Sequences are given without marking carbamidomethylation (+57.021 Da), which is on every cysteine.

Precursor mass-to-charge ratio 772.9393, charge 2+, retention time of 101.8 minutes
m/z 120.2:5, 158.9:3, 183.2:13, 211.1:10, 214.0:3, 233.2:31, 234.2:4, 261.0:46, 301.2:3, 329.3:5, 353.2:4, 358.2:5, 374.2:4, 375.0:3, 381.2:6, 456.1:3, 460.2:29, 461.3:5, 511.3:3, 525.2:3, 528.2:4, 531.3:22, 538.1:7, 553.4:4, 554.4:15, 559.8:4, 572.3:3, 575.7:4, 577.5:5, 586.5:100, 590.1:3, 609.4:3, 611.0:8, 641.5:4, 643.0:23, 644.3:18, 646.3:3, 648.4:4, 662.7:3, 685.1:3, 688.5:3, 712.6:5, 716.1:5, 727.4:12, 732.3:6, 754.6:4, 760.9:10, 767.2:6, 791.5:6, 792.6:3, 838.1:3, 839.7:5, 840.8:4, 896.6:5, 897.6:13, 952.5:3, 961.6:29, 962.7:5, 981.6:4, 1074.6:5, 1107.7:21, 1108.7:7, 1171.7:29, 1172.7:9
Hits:
1) FLLPLGLM[Oxidation]LAPGMR	99%
Modified residues: oxidation on M8; Formula: C72H121N17O16S2; Theoretical neutral mass: 1543.8619 Da; Error: +1.4 ppm; Cleavages seen: 9 of 13; From protein: Invasion-associated locus B family protein (BK022_24090, A0A1S1P127); Species: Methylorubrum extorquens; Observed mass: 1543.864 Da; Order not fixed by the main ion series: F1-L2, P11-R14
Ions assigned: 586.5 = y11²⁺ | 261.0 = b2 | 233.2 = a2 | 961.6 = y9 | 460.2 = y4 | 1171.7 = y11 | 643.0 = y12²⁺ | 531.3 = y5 | 644.3 = y6 | 1172.7 = y11 isotope | 791.5 = y7 | 1074.6 = y10 | 461.3 = y4 isotope | 962.7 = y9 isotope | 641.5 = b6 | 374.2 = b3 | 754.6 = b7 | 792.6 = y7 isotope

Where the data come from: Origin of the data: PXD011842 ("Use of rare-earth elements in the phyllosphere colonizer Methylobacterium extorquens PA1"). The sample material stems from Methylorubrum extorquens PA1. The sample: strain: PA1; material: bacterial cells; setting: in planta (Arabidopsis thaliana phyllosphere). The proteins were cleaved with trypsin. Acquired on Orbitrap Fusion with HCD. MS2 resolution: low (0.5 m/z tolerance).